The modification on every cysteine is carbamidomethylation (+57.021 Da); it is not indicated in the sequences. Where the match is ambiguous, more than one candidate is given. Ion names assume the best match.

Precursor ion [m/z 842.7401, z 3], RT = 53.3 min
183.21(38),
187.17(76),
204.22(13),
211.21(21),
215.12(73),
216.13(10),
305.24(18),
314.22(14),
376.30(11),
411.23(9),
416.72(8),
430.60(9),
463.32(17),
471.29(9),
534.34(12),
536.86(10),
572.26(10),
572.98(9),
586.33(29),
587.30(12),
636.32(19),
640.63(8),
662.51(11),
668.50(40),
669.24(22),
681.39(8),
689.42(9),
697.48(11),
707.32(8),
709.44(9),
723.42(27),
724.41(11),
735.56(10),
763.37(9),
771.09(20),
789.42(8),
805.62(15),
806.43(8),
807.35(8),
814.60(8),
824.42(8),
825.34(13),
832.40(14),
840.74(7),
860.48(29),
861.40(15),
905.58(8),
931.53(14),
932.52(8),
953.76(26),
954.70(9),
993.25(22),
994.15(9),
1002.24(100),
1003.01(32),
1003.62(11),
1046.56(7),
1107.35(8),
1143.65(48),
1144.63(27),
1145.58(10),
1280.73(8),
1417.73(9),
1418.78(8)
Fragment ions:
* 1002.24 = y18 2+
* 187.17 = a2
* 215.12 = b2
* 1143.65 = y11
* 668.50 = y18 3+
* 1144.63 = y11 13C
* 953.76 = y17 2+
* 636.32 = y17 3+
* 305.24 = y3
* 463.32 = y5
* 931.53 = y9
* 314.22 = b3
* 204.22 = y2
* 534.34 = y6
* 697.48 = y7
* 376.30 = y4
* 572.26 = y11 2+
* 1417.73 = y13
* 709.44 = y13 2+
* 411.23 = b4
* 1107.35 = y20 2+
* 1280.73 = y12
* 1418.78 = y13 13C
* 640.63 = y12 2+
* 932.52 = y9 13C
* 789.42 = b14-H2O 2+
* 1046.56 = y10
Leading candidate: DVVPLPPFEDHHPDFSYASATGK
Estimated confidence: almost certain
PTMs: none
Calculated monoisotopic mass: 2525.1863 Da
Error: +4.8 ppm
Share of listed intensity explained: 54%
Bonds covered: 16 of 22
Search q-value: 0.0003
Protein's organism: Trypanosoma brucei
Order not fixed by the main ion series: D1-V2, P7-D10, F15-S16, G22-K23

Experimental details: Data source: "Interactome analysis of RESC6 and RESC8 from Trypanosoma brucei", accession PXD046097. Sample from Trypanosoma brucei. Recorded for this sample: strain: procyclic form 29-13; material: mitochondrial extract; extract: streptavidin pulldown of biotinylated proteins; genotype: RESC8-TurboID, RESC14 RNAi. enzyme=trypsin. Instrument: Orbitrap Fusion Lumos; fragmentation: HCD. Low-resolution MS/MS; allow 0.5 m/z on fragment masses.